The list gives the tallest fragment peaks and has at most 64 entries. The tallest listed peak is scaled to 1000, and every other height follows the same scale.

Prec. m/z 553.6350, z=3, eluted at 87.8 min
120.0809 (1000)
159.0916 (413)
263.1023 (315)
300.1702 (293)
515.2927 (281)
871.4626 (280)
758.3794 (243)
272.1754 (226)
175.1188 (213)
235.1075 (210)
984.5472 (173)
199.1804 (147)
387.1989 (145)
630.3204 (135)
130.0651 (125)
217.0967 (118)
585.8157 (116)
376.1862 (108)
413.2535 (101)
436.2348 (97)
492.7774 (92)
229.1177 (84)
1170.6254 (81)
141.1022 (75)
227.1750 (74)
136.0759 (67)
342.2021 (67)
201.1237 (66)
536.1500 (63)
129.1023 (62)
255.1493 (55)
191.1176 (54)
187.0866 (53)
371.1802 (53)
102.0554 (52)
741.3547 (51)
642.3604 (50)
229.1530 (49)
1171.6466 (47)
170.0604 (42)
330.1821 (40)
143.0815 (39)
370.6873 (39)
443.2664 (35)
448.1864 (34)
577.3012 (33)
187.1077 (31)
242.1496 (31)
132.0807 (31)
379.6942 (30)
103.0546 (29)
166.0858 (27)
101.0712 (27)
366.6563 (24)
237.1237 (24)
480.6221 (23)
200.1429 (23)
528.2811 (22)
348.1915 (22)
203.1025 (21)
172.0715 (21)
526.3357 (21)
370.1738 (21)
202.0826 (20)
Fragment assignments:
m/z 175.1188: y1
m/z 387.1989: y3
m/z 515.2927: y4
m/z 630.3204: y5
m/z 758.3794: y6
m/z 379.6942: y6^2
m/z 871.4626: y7
m/z 436.2348: y7^2
m/z 984.5472: y8
m/z 492.7774: y8^2
m/z 1170.6254: y9
m/z 585.8157: y9^2
m/z 642.3604: y10^2
m/z 263.1023: b2
m/z 376.1862: b3
m/z 370.1738: y3-17
m/z 741.3547: y6-17
m/z 370.6873: y6-18^2
m/z 371.1802: y6-17^2
m/z 577.3012: y9-17^2
m/z 235.1075: a2
m/z 348.1915: a3
m/z 199.1804: int(LL-28)
m/z 201.1237: int(DL-28)
m/z 227.1750: int(LL)
m/z 229.1177: int(DL)
m/z 242.1496: int(IQ)
m/z 272.1754: int(LW-28)
m/z 300.1702: int(LW)
m/z 342.2021: int(DLL)
m/z 413.2535: int(LLW)
m/z 526.3357: int(LLWL)
m/z 528.2811: int(DLLW)
m/z 101.0712: immonium Q
m/z 120.0809: immonium F
m/z 159.0916: immonium W
Putative peptide: FDLLWLIQDKPDR, confident
PTMs: none; Theoretical neutral mass: 1657.8828 Da; Error: +0.2 ppm; Explained intensity: 81%; Backbone bonds with an ion: 10 of 12; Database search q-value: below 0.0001; Protein: DNA replication licensing factor Mcm7 (Mcm7, Q9XYU0); Residues: 515-527; Species: Drosophila melanogaster; Observed mass: 1657.883 Da

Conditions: Organism(s): Drosophila melanogaster. Proteins were digested with trypsin. Acquisition: HCD on Q Exactive.